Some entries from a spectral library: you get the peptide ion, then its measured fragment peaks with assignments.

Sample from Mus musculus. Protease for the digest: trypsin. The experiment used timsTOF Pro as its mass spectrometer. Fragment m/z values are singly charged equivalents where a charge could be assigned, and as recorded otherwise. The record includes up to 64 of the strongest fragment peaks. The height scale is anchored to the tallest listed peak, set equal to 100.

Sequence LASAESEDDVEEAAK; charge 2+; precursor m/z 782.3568
301.185: 11.9
325.186: 6.0 <b4-H2O>
412.194: 6.2
418.227: 5.7 <y4>
440.185: 8.6
448.254: 12.8
452.210: 6.0
472.237: 7.1 <b5>
483.228: 7.0
511.227: 12.8
547.269: 16.9 <y5>
640.266: 18.5
646.342: 9.4 <y6>
650.329: 7.5
672.254: 16.7
705.555: 6.5
737.366: 12.0
749.332: 5.8
761.366: 13.3 <y7>
777.328: 9.7
805.324: 9.0
854.396: 6.5
857.375: 5.9
876.395: 26.7 <y8>
878.387: 7.1
881.871: 18.3
900.428: 13.5
906.376: 16.4
963.393: 6.2
990.442: 10.3
1005.440: 15.3 <y9>
1060.461: 16.6
1072.469: 10.1
1090.484: 7.8
1091.481: 9.2
1092.468: 76.7 <y10>
1139.486: 8.8
1157.512: 100.0
1222.508: 10.4
1292.553: 7.7 <y12>
1295.569: 9.2
1305.621: 8.9
1361.560: 8.8 <y13-H2O>
1379.574: 15.0 <y13>
1409.606: 6.6
1546.676: 9.1
1559.185: 9.0
1563.703: 12.3 <prec>
1568.651: 14.5
1626.675: 6.1
1633.701: 8.5
1661.691: 19.9
1731.716: 6.5
1734.740: 22.6
1828.760: 77.3
1956.866: 7.7
1976.870: 6.9
2013.877: 35.7
2280.984: 12.4
2408.016: 11.7
2441.014: 17.6
2471.984: 7.8
2481.070: 12.4
2677.109: 6.8
Estimated confidence: secure

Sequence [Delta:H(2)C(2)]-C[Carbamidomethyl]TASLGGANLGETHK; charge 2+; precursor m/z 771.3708
197.092: 6.7
243.132: 6.7
254.060: 7.3
258.144: 10.8 <SLG internal>
262.082: 6.2
270.092: 9.8 <b2-H2O>
288.097: 6.3 <b2>
332.161: 6.1
332.174: 6.8
340.088: 8.1
347.193: 6.8
359.136: 15.5 <b3>
368.197: 9.4 <y3-NH3>
373.213: 7.1
385.219: 19.5 <y3>
413.210: 13.2
420.148: 6.5
422.202: 6.8
428.152: 27.6 <b4-H2O>
446.165: 31.4 <b4>
541.243: 23.4 <b5-H2O>
543.250: 13.7
581.245: 8.3
582.329: 19.7
599.350: 8.2
605.354: 6.5
636.806: 7.0
639.370: 11.0
651.870: 11.8
666.817: 11.3
673.300: 6.1 <b7>
678.342: 7.9 <y14 2+>
684.364: 11.4 <y6>
750.313: 11.9
753.353: 8.3
755.901: 7.7
762.873: 26.9 <prec-NH3 2+>
764.356: 9.9
773.404: 8.4
798.416: 12.1 <y7>
813.466: 9.5
824.454: 7.6
841.482: 16.2
869.435: 10.5 <y8>
871.428: 6.4
898.366: 6.1
926.481: 19.5 <y9>
940.565: 8.1
941.519: 7.8
950.528: 6.7
971.446: 6.9 <b10>
983.496: 14.8 <y10>
984.493: 100.0
1060.514: 7.0
1087.618: 11.8
1096.556: 12.0 <y11>
1098.540: 9.8
1138.525: 6.3
1172.868: 9.3
1183.614: 38.4 <y12>
1249.555: 10.8
1254.636: 11.4 <y13>
1255.650: 16.2
1329.645: 20.3
Estimated confidence: probable